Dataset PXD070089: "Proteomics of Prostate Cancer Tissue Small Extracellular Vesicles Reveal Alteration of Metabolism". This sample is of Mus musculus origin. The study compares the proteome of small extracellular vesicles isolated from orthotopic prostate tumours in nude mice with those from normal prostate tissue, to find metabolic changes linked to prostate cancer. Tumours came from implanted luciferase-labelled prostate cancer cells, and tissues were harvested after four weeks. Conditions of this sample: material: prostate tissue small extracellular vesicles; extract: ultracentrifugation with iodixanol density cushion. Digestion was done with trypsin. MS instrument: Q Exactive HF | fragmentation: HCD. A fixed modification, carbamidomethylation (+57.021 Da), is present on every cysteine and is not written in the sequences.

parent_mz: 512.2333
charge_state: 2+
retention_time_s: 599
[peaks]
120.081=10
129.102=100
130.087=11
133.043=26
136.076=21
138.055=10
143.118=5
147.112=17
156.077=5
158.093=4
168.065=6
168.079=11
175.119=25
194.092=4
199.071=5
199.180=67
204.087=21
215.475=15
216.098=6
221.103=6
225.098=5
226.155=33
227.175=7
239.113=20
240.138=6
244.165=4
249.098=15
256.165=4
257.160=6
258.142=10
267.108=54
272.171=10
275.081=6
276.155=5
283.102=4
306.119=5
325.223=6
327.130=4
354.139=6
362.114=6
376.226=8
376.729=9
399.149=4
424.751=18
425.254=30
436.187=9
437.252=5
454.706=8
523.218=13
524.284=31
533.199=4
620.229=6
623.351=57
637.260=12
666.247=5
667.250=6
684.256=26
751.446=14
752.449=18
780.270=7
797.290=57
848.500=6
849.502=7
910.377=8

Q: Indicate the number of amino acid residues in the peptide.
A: 8 residues.

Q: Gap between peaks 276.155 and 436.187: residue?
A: The spacing comes out at 160.032. That corresponds to cysteine (C) with carbamidomethylation, residue mass 160.031.

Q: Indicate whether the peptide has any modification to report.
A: The answer is no.

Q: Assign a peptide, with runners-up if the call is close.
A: LICNSCEK
Posterior probability: 0.99
Competing matches: none

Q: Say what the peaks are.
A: y1-H2O 129.102 | y1-NH3 130.087 | Imm-C(cam) 133.043 | y1 147.112 | a2 199.180 | b2 227.175 | y2-H2O 258.142 | y2 276.155 | internal-CNS 362.114 | y6++ 399.149 | y3 436.187 | y4 523.218 | y5-NH3 620.229 | y5 637.260 | y6-NH3 780.270 | y6 797.290 | y7 910.377

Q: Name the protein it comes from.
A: Prostate and testis expressed protein 4 (Pate4, Q09098), residues 24 to 31.